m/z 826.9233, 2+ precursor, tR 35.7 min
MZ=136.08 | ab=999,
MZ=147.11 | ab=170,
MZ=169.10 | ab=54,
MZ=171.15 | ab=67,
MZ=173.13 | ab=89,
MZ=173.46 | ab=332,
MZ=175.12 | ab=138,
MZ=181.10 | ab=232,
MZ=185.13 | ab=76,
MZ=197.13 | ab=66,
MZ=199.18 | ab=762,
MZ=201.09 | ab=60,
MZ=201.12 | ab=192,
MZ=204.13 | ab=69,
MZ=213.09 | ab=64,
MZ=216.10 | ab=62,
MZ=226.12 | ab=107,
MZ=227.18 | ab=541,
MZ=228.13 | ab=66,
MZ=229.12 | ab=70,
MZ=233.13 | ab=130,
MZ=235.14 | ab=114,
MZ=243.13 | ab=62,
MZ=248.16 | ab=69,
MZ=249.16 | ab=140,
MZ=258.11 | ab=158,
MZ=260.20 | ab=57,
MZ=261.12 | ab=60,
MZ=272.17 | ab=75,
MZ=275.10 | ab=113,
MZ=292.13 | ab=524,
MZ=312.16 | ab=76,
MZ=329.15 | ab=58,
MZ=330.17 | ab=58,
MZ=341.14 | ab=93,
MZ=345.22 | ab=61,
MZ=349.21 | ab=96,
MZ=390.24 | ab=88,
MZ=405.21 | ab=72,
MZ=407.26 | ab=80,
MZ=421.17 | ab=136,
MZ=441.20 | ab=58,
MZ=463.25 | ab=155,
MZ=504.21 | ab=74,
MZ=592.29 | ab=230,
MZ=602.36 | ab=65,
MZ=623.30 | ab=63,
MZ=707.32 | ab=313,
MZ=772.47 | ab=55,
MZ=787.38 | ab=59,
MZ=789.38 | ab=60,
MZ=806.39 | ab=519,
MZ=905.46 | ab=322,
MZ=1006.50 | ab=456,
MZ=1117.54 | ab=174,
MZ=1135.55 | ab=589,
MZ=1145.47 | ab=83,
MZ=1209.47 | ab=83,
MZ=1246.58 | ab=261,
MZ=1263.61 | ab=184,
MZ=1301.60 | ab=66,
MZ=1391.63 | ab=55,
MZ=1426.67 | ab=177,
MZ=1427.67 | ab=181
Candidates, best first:
* LLYQETVVDENTTK | 99%
Chemical formula: C72H117N17O27
Matched intensity: 71%
Bond coverage: 12 of 13
Order taken from the database: none
Fragment ions:
mz,ion
147.11,y1
248.16,y2
349.21,y3
463.25,y4
592.29,y5
707.32,y6
806.39,y7
905.46,y8
1006.50,y9
1135.55,y10
1263.61,y11
1426.67,y12
227.18,b2
390.24,b3
1117.54,y10-H2O
1246.58,y11-NH3
623.30,y11-H2O++
199.18,a2
173.13,internal TV-CO
201.12,internal TV
216.10,internal NT
258.11,internal QE
292.13,internal YQ
312.16,internal ETV-H2O
330.17,internal ETV
405.21,internal LYQ
421.17,internal YQE
136.08,imm Y
1427.67,y12 13C

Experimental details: enzyme=trypsin. Instrument = Orbitrap Fusion; fragmentation = HCD.